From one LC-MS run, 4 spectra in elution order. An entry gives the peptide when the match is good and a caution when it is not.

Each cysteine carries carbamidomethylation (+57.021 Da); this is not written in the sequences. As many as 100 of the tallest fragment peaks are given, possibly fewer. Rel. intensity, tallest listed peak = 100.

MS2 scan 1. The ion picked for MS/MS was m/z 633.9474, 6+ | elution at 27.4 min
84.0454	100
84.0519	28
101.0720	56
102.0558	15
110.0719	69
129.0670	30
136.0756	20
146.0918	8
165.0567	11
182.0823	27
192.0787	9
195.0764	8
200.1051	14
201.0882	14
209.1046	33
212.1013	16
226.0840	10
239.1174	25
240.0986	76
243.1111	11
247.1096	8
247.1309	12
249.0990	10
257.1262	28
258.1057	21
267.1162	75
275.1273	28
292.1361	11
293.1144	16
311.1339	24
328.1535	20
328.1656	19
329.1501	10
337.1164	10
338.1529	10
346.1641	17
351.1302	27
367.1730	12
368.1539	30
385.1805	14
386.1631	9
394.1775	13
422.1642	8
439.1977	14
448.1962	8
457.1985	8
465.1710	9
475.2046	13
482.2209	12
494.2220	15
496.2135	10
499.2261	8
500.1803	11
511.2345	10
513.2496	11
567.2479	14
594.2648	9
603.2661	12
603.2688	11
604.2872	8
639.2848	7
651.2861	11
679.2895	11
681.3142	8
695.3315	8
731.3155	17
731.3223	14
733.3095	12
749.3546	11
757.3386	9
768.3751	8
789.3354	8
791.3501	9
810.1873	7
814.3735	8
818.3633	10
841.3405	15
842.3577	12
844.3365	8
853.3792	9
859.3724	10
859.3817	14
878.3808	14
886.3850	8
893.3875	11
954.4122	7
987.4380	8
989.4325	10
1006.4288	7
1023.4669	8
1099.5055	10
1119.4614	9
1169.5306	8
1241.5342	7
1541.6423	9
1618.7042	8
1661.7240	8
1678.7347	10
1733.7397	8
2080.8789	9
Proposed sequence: unknown

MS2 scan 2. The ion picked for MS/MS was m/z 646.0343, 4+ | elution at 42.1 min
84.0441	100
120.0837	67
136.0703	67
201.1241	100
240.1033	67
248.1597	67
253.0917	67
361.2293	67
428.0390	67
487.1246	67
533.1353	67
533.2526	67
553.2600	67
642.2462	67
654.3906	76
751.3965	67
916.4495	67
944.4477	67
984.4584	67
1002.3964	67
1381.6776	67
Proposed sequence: no confident match

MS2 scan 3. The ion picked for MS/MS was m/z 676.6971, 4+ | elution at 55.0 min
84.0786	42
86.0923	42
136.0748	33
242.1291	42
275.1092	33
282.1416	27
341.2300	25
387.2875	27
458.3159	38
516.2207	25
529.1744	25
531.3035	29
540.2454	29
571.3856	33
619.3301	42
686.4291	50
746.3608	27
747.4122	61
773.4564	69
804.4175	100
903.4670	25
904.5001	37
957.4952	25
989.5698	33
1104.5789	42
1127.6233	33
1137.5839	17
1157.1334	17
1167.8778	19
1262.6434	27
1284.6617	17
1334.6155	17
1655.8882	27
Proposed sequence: no peptide assigned

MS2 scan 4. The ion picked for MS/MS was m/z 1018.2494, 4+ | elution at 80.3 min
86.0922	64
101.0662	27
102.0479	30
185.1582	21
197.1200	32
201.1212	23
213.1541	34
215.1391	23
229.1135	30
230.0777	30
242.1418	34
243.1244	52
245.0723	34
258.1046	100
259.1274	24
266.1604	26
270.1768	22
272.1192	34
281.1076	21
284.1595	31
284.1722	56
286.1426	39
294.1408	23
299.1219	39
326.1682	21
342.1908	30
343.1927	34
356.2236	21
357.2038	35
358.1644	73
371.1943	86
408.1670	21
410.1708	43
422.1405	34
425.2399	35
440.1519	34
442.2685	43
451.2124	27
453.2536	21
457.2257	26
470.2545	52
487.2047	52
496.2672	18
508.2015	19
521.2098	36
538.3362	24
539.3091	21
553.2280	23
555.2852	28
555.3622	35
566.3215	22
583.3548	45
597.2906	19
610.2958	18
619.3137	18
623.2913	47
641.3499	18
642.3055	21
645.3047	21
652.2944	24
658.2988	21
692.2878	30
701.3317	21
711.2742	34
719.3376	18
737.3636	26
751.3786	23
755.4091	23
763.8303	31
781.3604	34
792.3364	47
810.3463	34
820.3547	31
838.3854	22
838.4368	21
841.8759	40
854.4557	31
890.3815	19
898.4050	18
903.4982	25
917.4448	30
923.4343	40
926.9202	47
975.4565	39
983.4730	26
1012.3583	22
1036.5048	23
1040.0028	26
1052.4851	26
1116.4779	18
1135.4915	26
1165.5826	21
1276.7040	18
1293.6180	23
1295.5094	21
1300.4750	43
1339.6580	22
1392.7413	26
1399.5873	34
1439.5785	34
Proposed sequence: GAEIVLDGVEYM(+15.99)VLELEDILGIVGSGSCCHTNSHDHK (very likely)
Labelled peaks: y2 (284.1722), y5 (623.2913), y7 (838.3854), y8 (975.4565), y9 (1135.4915), y10 (1295.5094), y12 (1439.5785), y16 2+ (898.4050), y19 2+ (1040.0028), b3 (258.1046), b4 (371.1943), b5 (470.2545), b6 (583.3548), b8 (755.4091), b9 (854.4557), b12 (1293.6180), y2-H2O (266.1604), y6-H2O (719.3376), y7-H2O (820.3547), y12-H2O 2+ (711.2742), a5 (442.2685), int LDG (286.1426), int LED (358.1644), int EYM(+15.99)-H2O (422.1405), int EYM(+15.99) (440.1519), int ELED (487.2047)

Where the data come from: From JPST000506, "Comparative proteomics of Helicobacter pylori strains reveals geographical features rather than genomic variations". Experimental condition: organism: Helicobacter pylori. Proteins were digested with trypsin.